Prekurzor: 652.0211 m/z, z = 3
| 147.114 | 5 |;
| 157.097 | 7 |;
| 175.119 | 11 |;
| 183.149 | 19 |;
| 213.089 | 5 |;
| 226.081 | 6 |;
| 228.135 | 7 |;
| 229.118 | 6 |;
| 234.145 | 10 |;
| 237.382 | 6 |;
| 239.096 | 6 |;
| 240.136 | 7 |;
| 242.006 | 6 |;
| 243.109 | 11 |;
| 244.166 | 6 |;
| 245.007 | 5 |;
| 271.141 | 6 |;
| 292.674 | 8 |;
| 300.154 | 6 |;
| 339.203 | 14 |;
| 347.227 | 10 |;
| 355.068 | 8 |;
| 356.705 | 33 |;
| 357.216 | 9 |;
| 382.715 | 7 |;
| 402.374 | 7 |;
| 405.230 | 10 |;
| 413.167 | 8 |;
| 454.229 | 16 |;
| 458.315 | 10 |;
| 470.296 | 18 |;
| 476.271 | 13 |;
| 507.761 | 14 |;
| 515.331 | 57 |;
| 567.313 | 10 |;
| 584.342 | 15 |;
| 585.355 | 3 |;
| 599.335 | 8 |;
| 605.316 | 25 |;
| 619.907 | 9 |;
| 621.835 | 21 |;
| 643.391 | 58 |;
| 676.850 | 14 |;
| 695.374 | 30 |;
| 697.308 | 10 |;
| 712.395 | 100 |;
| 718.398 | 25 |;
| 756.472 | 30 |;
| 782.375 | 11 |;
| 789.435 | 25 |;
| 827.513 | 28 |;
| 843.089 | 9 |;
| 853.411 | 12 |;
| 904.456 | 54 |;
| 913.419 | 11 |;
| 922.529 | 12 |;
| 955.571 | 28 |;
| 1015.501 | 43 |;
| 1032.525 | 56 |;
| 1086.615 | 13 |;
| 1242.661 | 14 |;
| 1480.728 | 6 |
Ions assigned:
147.11  y1
234.15  y2
347.23  y3
476.27  y4
605.32  y5
718.40  y6
789.44  y7
904.46  y8
1032.53  y9
1242.66  y11
621.84  y11(2+)
357.22  b3
470.30  b4
584.34  b5
292.67  b5(2+)
712.40  b6
356.71  b6(2+)
405.23  b7(2+)
922.53  b8
1015.50  y9-17
507.76  y9-18(2+)
676.85  y12-18(2+)
240.14  b2-18
339.20  b3-18
567.31  b5-17
695.37  b6-17
228.14  internal IN
229.12  internal EV
243.11  internal NQ
300.15  internal DAL
454.23  internal PLQD
Plausible peptides:
1) KEVINQPLQDALEELSK - very strong, 99%
Precursor mass error: -0.2 ppm
Explained intensity: 61%
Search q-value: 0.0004
Precursor neutral mass: 1953.041 Da
Order not shown by the fragments: K1-V3

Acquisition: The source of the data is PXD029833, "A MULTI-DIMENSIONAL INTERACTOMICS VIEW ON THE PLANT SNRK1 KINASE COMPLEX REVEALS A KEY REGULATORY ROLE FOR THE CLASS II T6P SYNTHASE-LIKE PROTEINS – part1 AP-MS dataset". Species: Arabidopsis thaliana. The study maps the protein interaction landscape of the plant SnRK1 kinase complex in Arabidopsis. This part holds affinity purification–mass spectrometry runs of GSrhino-tagged SnRK1 subunits and interactors, expressed in cell cultures or seedlings, with some experiments using DSP cross-linking or digitonin. Proteolytic enzyme: trypsin.